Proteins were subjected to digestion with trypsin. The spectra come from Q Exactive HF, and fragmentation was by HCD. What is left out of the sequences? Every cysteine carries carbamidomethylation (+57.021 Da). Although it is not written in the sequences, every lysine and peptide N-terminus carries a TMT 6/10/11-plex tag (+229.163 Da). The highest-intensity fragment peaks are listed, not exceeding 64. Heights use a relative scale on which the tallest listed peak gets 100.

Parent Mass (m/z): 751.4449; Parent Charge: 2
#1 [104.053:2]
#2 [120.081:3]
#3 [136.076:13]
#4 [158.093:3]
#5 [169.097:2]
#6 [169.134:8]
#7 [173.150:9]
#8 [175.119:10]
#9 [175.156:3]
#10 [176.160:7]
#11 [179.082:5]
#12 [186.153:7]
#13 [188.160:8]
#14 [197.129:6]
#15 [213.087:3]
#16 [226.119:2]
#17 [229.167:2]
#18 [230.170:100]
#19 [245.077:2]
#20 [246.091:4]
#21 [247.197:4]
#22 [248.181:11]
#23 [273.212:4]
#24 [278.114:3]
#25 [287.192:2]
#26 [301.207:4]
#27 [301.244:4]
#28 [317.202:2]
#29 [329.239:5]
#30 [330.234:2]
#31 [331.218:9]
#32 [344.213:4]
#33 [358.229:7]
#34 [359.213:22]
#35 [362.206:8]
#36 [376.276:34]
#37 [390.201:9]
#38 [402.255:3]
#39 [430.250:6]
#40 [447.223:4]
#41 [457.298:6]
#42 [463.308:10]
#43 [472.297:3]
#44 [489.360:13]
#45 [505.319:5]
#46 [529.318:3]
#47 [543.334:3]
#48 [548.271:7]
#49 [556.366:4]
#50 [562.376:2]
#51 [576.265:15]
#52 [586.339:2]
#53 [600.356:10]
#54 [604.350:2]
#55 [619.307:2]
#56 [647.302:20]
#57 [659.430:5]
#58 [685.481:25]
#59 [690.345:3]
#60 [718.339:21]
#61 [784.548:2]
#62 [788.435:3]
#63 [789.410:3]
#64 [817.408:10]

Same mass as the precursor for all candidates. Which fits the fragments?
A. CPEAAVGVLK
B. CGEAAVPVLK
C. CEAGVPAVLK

Candidate B.

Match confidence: 0.99
Marked peaks:
230.170,cleaved tag
376.276,y1
685.481,y4
718.339,b5
647.302,b4
576.265,b3
489.360,y2
817.408,b6
390.201,b1
362.206,a1
548.271,a3
447.223,b2
690.345,a5
789.410,a6
619.307,a4
784.548,y5